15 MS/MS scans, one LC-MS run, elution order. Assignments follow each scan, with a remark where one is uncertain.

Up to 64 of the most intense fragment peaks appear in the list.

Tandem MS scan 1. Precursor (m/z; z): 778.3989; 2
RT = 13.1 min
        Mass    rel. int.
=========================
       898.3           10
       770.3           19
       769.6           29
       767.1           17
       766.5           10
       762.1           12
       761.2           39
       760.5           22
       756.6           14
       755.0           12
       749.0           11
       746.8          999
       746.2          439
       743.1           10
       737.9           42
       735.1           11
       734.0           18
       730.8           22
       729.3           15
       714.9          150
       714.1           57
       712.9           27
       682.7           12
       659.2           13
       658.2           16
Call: [TMT6plex]-AQNDVM[Oxidation]EM[Oxidation]K[TMT6plex] 60%
Identified fragments: parent-H2O^2 at 769.6

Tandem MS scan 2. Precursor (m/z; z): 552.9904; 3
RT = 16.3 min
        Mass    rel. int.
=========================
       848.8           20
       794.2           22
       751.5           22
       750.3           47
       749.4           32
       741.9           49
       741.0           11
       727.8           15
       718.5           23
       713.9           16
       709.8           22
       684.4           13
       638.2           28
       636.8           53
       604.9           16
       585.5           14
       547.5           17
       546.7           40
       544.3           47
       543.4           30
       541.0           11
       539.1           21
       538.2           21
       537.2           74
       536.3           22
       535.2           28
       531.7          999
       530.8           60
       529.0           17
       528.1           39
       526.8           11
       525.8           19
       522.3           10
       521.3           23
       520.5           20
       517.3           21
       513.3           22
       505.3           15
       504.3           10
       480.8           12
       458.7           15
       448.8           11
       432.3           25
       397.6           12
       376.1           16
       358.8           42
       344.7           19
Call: [TMT6plex]-K[TMT6plex]EM[Oxidation]PPTNPIR 90%
Explained intensity: 2%; Taxon: Homo sapiens
Identified fragments: b7^2 at 636.8

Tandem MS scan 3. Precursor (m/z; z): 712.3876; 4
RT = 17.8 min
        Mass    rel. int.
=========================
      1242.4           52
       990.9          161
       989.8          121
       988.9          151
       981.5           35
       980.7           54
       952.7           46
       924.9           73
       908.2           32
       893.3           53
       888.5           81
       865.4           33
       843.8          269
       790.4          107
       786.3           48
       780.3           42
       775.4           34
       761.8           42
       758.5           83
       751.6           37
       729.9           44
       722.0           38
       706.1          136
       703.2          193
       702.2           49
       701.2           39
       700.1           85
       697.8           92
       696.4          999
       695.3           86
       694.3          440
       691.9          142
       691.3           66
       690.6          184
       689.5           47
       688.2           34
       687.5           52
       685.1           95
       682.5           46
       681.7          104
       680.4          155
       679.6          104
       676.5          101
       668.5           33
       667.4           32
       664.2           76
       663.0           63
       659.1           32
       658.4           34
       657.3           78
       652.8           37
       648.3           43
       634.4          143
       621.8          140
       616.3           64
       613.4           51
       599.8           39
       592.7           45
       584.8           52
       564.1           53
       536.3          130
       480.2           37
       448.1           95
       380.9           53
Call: [TMT6plex]-K[TMT6plex]TTPANPVGPSGGM[Oxidation]SDDDK[TMT6plex]IR 90%
Explained intensity: 7%; Taxon: Homo sapiens
Identified fragments: b6^2 at 536.3; b8^2 at 634.4; y13^2 at 790.4; y15^2 at 888.5

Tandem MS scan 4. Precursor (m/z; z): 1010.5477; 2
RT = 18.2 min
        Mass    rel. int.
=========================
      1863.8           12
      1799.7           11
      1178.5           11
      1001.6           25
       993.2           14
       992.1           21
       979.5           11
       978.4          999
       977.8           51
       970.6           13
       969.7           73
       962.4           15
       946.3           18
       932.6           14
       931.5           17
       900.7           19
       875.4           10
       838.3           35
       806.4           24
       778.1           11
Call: [TMT6plex]-DNSTMGYM[Oxidation]AAK[TMT6plex]K[TMT6plex] 75%; else [TMT6plex]-DNSTM[Oxidation]GYMAAK[TMT6plex]K[TMT6plex] 15%
Taxon: Homo sapiens
Identified fragments for the first candidate: y11^2 at 838.3; parent-H2O^2 at 1001.6

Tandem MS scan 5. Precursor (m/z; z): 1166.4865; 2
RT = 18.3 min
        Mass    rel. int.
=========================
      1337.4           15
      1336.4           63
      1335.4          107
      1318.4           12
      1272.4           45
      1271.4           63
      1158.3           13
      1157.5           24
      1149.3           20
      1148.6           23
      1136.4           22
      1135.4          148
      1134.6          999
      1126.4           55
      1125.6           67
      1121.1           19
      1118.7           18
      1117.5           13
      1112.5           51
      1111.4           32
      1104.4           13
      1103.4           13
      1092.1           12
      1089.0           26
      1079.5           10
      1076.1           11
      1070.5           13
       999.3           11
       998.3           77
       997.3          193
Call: [TMT6plex]-C[Carbamidomethyl]ANC[Carbamidomethyl]FDC[Carbamidomethyl]PGC[Carbamidomethyl]M[Oxidation]HTLSTR 60%
Identified fragments: b6 at 997.3; b6 isotope at 998.3; y11 at 1335.4; y11 isotope at 1336.4

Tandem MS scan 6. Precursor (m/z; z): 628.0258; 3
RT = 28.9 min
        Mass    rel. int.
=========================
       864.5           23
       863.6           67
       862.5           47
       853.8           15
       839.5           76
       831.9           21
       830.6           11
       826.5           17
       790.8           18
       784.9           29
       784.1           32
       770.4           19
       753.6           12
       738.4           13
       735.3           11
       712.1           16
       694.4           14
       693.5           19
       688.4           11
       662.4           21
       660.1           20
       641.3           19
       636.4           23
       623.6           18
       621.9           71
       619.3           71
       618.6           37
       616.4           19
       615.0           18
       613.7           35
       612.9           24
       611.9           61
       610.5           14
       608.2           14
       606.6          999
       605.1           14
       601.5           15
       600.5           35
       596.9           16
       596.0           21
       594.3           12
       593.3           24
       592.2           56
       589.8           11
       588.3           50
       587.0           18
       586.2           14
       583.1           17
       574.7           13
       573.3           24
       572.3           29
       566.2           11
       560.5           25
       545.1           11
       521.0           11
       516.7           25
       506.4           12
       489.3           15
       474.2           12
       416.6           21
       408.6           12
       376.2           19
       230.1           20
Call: [TMT6plex]-IMVSRSEVDM[Oxidation]LK[TMT6plex] 90%
Explained intensity: 4%
Identified fragments: b7^2 at 516.7; y8^2 at 611.9; y3 at 636.4

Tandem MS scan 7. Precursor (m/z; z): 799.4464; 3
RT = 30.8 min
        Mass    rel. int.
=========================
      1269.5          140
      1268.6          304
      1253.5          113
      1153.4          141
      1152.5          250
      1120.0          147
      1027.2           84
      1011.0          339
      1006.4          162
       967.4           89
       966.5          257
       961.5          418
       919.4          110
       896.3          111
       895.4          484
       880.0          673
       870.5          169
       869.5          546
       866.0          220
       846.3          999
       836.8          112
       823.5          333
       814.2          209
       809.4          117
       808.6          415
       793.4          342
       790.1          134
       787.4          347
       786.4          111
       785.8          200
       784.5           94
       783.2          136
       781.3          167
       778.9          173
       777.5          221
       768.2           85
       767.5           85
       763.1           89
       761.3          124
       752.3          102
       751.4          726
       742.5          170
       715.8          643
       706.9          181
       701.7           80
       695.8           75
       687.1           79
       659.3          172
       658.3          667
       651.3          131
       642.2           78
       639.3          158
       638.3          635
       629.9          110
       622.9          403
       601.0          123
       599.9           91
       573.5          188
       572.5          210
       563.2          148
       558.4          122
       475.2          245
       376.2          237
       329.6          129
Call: [TMT6plex]-IVGYVGTSHTGEASGIYVK[TMT6plex] 99%
Explained intensity: 58%; Taxon: Homo sapiens
Identified fragments: y1 at 376.2; y2 at 475.2; b9-H2O^2 at 563.2; b9^2 at 572.5; b10^2 at 622.9; y3 at 638.3; y3 isotope at 639.3; b11-H2O^2 at 642.2; b11^2 at 651.3; y11^2 at 695.8; b12-H2O^2 at 706.9; b12^2 at 715.8; y4 at 751.4; y4 isotope at 752.3; b5 at 761.3; b14-H2O^2 at 785.8; y13^2 at 790.1; parent-H2O^3 at 793.4; y5 at 808.6; y5 isotope at 809.4; b15^2 at 823.5; b16^2 at 880.0; y6 at 895.4; y6 isotope at 896.3; b7 at 919.4; b17^2 at 961.5; y7 at 966.5; y7 isotope at 967.4; b8 at 1006.4; b18^2 at 1011.0; y9 at 1152.5; y9 isotope at 1153.4; y10 at 1253.5

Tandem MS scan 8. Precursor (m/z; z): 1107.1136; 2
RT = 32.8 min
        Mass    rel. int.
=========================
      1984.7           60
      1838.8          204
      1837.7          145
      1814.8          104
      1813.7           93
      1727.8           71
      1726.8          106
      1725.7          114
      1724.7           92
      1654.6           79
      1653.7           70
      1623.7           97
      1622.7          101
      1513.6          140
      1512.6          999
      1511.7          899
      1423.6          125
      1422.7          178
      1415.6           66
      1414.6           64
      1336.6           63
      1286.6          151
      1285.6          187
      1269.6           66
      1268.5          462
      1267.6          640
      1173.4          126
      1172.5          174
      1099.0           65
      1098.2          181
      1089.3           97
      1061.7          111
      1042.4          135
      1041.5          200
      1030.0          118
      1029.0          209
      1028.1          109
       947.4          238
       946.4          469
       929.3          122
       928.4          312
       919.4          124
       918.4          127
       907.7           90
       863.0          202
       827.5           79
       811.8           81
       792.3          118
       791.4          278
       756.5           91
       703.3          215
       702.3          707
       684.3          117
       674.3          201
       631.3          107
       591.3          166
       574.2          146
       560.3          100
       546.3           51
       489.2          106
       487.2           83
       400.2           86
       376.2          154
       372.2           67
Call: [TMT6plex]-GISSQPFPELHC[Carbamidomethyl]AALK[TMT6plex] 99%
Explained intensity: 86%; Taxon: Homo sapiens
Identified fragments: a2 at 372.2; y1 at 376.2; b2 at 400.2; b3 at 487.2; y2 at 489.2; a4 at 546.3; y3 at 560.3; b4 at 574.2; y4 at 631.3; a5 at 674.3; b5-H2O at 684.3; b5 at 702.3; b5 isotope at 703.3; y11^2 at 756.5; y5 at 791.4; y5 isotope at 792.3; b13^2 at 827.5; b14^2 at 863.0; a7 at 918.4; y6 at 928.4; b7 at 946.4; b7 isotope at 947.4; y7 at 1041.5; y7 isotope at 1042.4; parent-H2O^2 at 1098.2; b9 at 1172.5; b9 isotope at 1173.4; y9 at 1267.6; y9 isotope at 1268.5; b10 at 1285.6; b10 isotope at 1286.6; y10 at 1414.6; y10 isotope at 1415.6; b11 at 1422.7; b11 isotope at 1423.6; y11 at 1511.7; y11 isotope at 1512.6; y12-NH3 at 1622.7; y12-NH3 isotope at 1623.7; b13 at 1653.7; b13 isotope at 1654.6; b14 at 1724.7; b14 isotope at 1725.7; y13 at 1726.8; y13 isotope at 1727.8; y14 at 1813.7; y14 isotope at 1814.8; b15 at 1837.7; b15 isotope at 1838.8

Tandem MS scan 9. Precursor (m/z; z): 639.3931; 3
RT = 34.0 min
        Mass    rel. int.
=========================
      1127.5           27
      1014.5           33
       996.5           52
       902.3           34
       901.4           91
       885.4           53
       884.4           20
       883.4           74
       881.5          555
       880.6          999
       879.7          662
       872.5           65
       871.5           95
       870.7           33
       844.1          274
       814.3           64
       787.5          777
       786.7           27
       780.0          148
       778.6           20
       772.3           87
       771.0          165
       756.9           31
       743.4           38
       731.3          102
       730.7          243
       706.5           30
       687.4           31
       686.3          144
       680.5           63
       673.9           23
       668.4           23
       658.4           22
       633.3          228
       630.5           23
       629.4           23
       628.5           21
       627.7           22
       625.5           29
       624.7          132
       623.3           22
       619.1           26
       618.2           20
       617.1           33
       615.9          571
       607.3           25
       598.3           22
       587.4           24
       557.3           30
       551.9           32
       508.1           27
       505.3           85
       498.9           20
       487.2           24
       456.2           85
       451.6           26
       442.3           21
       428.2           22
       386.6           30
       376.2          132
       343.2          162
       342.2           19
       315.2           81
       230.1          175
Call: [TMT6plex]-IITEGASILRQEK[TMT6plex] 99%
Explained intensity: 46%; Taxon: Homo sapiens
Identified fragments: a1 at 315.2; b1 at 343.2; y1 at 376.2; a2 at 428.2; b2 at 456.2; y2-H2O at 487.2; y2 at 505.3; y7^2 at 551.9; b3 at 557.3; y8^2 at 587.4; y9^2 at 615.9; y3 at 633.3; a4 at 658.4; b4-H2O at 668.4; y10^2 at 680.5; b4 at 686.3; b4 isotope at 687.4; b11^2 at 706.5; y11^2 at 730.7; b5 at 743.4; b12^2 at 771.0; y4-NH3 at 772.3; y12^2 at 787.5; b6 at 814.3; b7 at 901.4; b7 isotope at 902.3; b8 at 1014.5; b9 at 1127.5

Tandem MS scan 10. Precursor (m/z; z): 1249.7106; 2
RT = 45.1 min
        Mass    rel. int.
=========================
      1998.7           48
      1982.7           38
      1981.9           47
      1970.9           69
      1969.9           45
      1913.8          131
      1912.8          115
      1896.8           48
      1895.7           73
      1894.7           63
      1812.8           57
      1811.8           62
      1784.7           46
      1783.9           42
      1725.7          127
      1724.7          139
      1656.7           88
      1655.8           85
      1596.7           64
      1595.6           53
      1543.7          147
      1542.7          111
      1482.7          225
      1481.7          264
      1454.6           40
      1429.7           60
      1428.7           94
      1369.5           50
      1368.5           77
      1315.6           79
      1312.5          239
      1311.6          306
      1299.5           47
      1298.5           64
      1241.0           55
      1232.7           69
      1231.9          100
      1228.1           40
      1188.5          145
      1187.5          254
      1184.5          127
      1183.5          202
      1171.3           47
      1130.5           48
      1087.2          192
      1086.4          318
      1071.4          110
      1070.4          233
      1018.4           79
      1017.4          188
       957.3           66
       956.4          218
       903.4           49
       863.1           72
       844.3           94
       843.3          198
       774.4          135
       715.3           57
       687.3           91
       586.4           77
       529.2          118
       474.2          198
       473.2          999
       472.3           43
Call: [TMT6plex]-LGEWQLNLQGINESTIPK[TMT6plex] 99%
Explained intensity: 83%; Taxon: Homo sapiens
Identified fragments: y2 at 473.2; y2 isotope at 474.2; b3 at 529.2; y3 at 586.4; y4 at 687.3; b4 at 715.3; y5 at 774.4; b5 at 843.3; b5 isotope at 844.3; y6 at 903.4; b6 at 956.4; b6 isotope at 957.3; y7 at 1017.4; y7 isotope at 1018.4; b7 at 1070.4; b7 isotope at 1071.4; y8 at 1130.5; b8 at 1183.5; b8 isotope at 1184.5; y9 at 1187.5; y9 isotope at 1188.5; y10-NH3 at 1298.5; y10-NH3 isotope at 1299.5; b9 at 1311.6; b9 isotope at 1312.5; y10 at 1315.6; b10 at 1368.5; b10 isotope at 1369.5; y11 at 1428.7; y11 isotope at 1429.7; b11 at 1481.7; b11 isotope at 1482.7; y12 at 1542.7; b12 at 1595.6; b12 isotope at 1596.7; y13 at 1655.8; y13 isotope at 1656.7; b13 at 1724.7; b13 isotope at 1725.7; y14 at 1783.9; y14 isotope at 1784.7; b14 at 1811.8; b14 isotope at 1812.8; b15-H2O at 1894.7; b15-H2O isotope at 1895.7; b15 at 1912.8; b15 isotope at 1913.8; y15 at 1969.9

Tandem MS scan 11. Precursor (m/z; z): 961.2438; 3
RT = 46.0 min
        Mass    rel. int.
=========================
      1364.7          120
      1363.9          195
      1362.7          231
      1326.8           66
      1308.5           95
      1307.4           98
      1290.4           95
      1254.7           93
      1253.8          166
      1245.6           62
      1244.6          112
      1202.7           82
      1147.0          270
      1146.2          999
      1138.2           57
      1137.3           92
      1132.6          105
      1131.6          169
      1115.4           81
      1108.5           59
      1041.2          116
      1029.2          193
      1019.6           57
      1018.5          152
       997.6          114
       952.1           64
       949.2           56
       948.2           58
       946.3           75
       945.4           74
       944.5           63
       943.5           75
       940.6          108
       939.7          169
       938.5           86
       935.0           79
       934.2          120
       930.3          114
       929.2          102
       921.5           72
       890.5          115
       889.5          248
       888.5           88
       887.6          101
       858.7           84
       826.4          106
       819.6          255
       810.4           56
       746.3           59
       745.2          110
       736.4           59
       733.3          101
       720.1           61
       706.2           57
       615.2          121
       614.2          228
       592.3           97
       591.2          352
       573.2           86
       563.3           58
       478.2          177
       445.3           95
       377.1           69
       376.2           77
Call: [TMT6plex]-FTIPLSGYGGTSNLILEGVK[TMT6plex]K[TMT6plex] 99%
Explained intensity: 50%; Taxon: Homo sapiens
Identified fragments: y1 at 376.2; b2 at 478.2; a3 at 563.3; b3-H2O or y12^3 at 573.2; b3 at 591.2; b3 isotope at 592.3; b12^2 at 706.2; y2 at 733.3; y9^2 at 736.4; b14-H2O^2 at 810.4; b14^2 at 819.6; y13^2 at 887.6; y4 at 889.5; y4 isotope at 890.5; b7 at 945.4; y15^2 at 997.6; y5 at 1018.5; y5 isotope at 1019.6; y16^2 at 1041.2; b8 at 1108.5; y6 at 1131.6; y6 isotope at 1132.6; y18^2 at 1146.2; y19^2 at 1202.7; y7 or b20-H2O^2 at 1244.6; b20^2 at 1253.8

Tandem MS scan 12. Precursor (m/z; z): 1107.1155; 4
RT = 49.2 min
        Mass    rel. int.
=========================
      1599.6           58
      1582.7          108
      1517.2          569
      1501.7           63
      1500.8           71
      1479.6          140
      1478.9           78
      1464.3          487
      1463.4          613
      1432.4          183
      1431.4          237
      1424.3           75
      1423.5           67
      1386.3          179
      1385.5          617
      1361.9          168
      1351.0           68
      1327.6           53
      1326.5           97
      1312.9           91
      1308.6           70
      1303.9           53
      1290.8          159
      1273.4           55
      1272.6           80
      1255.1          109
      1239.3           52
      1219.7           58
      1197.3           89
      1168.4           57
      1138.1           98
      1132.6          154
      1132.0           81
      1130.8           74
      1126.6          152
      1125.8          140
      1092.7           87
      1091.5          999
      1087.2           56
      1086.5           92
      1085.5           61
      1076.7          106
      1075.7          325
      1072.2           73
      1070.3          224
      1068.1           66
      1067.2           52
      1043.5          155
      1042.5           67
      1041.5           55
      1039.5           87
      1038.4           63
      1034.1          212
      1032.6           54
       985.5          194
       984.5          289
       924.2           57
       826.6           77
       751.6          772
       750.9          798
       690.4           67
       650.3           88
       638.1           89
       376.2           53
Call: [TMT6plex]-FISLM[Oxidation]SLSSDGC[Carbamidomethyl]IYETLIPIRPADPEK[TMT6plex]NQSLVK[TMT6plex] 90%
Explained intensity: 34%; Taxon: Homo sapiens
Identified fragments: y1 at 376.2; y7^2 at 638.1; b4 at 690.4; y9^2 at 750.9; y18^3 at 826.6; y23^3 at 1034.1; y15^2 at 1075.7; y16^2 at 1132.6; y28^3 at 1197.3; y18^2 at 1239.3; y19^2 at 1303.9; b10-H2O at 1308.6; b21-H2O^2 or y31^3 at 1312.9; b10 at 1326.5; b10 isotope at 1327.6; y20^2 at 1385.5; b24^2 at 1463.4; y9 at 1500.8; y9 isotope at 1501.7

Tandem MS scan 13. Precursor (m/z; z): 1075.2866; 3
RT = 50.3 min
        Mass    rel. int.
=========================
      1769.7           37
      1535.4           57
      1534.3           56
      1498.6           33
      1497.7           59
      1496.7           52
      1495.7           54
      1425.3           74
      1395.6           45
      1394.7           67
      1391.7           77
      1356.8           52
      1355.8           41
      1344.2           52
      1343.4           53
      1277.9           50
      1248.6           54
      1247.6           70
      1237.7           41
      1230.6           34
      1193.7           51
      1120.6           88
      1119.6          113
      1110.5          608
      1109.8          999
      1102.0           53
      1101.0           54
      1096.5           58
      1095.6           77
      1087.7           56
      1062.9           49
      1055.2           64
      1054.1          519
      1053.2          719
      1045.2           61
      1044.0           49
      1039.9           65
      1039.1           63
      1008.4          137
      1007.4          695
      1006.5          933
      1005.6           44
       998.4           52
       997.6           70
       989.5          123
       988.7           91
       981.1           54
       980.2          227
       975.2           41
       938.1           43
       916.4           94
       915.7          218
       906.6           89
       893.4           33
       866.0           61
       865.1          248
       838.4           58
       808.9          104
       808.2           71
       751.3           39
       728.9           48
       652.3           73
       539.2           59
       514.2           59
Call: [TMT6plex]-NVAPNK[TMT6plex]EMLC[Carbamidomethyl]ITFQIPASVLYK[TMT6plex] 99%
Explained intensity: 62%; Taxon: Homo sapiens
Identified fragments: b3 at 514.2; y2 at 539.2; y3 at 652.3; y4 at 751.3; b10^2 at 808.9; y5 at 838.4; b11^2 at 865.1; b12-H2O^2 at 906.6; b12^2 at 915.7; b13-H2O^2 at 980.2; b13^2 or y7-H2O at 988.7; y7 at 1006.5; y7 isotope at 1007.4; b14-H2O^2 at 1044.0; b14^2 at 1053.2; b15^2 at 1109.8; y8 at 1119.6; y8 isotope at 1120.6; y9-NH3 at 1230.6; y9 at 1247.6; y9 isotope at 1248.6; y19^2 at 1355.8; y10 at 1394.7; y10 isotope at 1395.6; y11 at 1495.7; y11 isotope at 1496.7

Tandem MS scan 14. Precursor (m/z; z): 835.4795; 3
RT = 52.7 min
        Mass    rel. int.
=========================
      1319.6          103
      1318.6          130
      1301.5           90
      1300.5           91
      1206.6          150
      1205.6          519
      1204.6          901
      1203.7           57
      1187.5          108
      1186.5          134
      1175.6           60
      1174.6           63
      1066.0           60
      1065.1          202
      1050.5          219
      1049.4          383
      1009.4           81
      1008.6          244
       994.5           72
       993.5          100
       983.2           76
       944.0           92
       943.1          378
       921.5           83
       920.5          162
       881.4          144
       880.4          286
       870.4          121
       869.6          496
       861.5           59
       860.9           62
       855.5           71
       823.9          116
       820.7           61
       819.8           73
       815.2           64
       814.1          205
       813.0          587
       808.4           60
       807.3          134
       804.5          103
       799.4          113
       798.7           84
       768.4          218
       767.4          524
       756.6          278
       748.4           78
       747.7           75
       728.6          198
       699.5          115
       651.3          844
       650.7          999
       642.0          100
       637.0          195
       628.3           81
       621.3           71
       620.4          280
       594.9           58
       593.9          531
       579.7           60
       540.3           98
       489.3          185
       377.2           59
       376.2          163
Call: [TMT6plex]-FYPGLLEHNPNLLFMLK[TMT6plex] 99%
Explained intensity: 74%; Taxon: Homo sapiens
Identified fragments: y1 at 376.2; y2 at 489.3; b2 at 540.3; b8^2 at 593.9; y3 at 620.4; y3 isotope at 621.3; b9^2 at 650.7; b10^2 at 699.5; y10^2 at 728.6; b11^2 at 756.6; y4 at 767.4; y4 isotope at 768.4; b5 at 807.3; b5 isotope at 808.4; b12^2 at 813.0; b13^2 at 869.6; y5 at 880.4; y5 isotope at 881.4; b6 at 920.5; b6 isotope at 921.5; b14^2 at 943.1; y15^2 at 983.2; y6 at 993.5; y6 isotope at 994.5; b15^2 at 1008.6; b7 at 1049.4; b7 isotope at 1050.5; b16^2 or y16^2 at 1065.1; b8 at 1186.5; b8 isotope at 1187.5; y8 at 1204.6; y8 isotope at 1205.6; b9 at 1300.5; b9 isotope at 1301.5; y9 at 1318.6; y9 isotope at 1319.6

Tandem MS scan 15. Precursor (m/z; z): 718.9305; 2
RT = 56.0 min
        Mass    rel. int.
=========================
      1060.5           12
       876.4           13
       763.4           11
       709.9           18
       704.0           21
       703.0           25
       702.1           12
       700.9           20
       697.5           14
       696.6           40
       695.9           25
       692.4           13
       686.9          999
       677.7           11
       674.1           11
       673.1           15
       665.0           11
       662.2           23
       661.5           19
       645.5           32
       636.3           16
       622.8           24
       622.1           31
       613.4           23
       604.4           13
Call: [TMT6plex]-M[Oxidation]ALLATVLGRF 90%
Explained intensity: 0%; Taxon: Homo sapiens
Identified fragments: no ion series assigned

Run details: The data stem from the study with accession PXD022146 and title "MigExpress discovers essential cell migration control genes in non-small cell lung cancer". Biological source: Homo sapiens. Recorded for this sample: material: cultured cells (cell lysate); medium: RPMI with 10% FBS. Peptides were generated by digestion with trypsin. Acquisition details: instrument Orbitrap Fusion Lumos, fragmentation CID. The fragment scans are low resolution (about ±0.5 m/z).